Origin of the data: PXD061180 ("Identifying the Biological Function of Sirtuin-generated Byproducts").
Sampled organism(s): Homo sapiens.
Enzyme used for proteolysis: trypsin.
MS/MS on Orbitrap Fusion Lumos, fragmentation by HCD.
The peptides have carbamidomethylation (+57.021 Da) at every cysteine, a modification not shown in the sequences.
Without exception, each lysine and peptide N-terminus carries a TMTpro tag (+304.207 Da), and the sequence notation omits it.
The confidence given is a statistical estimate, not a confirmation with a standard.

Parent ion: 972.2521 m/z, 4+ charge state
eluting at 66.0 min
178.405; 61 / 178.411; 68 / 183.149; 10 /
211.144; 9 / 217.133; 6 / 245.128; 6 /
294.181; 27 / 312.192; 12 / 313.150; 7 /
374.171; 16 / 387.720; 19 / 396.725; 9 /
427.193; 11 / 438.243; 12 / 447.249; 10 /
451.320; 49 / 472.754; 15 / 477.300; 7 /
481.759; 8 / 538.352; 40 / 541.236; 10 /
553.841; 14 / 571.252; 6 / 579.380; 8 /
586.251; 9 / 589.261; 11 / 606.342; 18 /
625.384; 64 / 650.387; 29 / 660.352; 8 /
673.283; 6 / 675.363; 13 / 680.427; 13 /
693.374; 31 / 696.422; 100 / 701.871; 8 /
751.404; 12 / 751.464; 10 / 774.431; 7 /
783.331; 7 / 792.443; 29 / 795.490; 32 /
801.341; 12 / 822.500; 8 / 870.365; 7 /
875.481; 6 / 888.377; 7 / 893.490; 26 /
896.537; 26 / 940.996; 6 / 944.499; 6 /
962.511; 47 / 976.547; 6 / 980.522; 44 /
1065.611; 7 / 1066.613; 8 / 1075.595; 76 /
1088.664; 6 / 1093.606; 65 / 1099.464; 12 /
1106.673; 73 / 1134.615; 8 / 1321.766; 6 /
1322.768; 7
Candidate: TAESVTSLPSQNNGTTSPDPFESQPLTVASSK
ID confidence: fairly high
Molecular formula: C154[13C]14H271N39[15N]4O61
Calculated mass: 3884.9777 Da
Precursor error: +0.4 ppm
Bond coverage: 15 of 31
Protein match: Epsin-2 (EPN2, O95208)
Residues: 470-501
Order not fixed by the main ion series: T1-A2, P9-E22, S23-Q24, P25-L26
Peak labels:
183.149  int LP-CO
211.144  int LP
217.133  int PF-CO
245.128  int PF
294.181  int PLT-H2O
312.192  int PLT
313.150  int PSQ
374.171  int PFE
427.193  int PSQN
451.320  y1
477.300  b2
538.352  y2
541.236  int PSQNN
553.841  y8++
586.251  int PDPFE
589.261  int PFESQ
606.342  b3
625.384  y3
673.283  int PDPFES
675.363  b4-H2O
693.374  b4
696.422  y4
774.431  b5-H2O
792.443  b5
795.490  y5
875.481  b6-H2O
893.490  b6
896.537  y6
962.511  b7-H2O
980.522  b7
1065.611  a8
1066.613  a8 isotope
1075.595  b8-H2O
1088.664  y8-H2O
1093.606  b8
1106.673  y8
1321.766  y10
1322.768  y10 isotope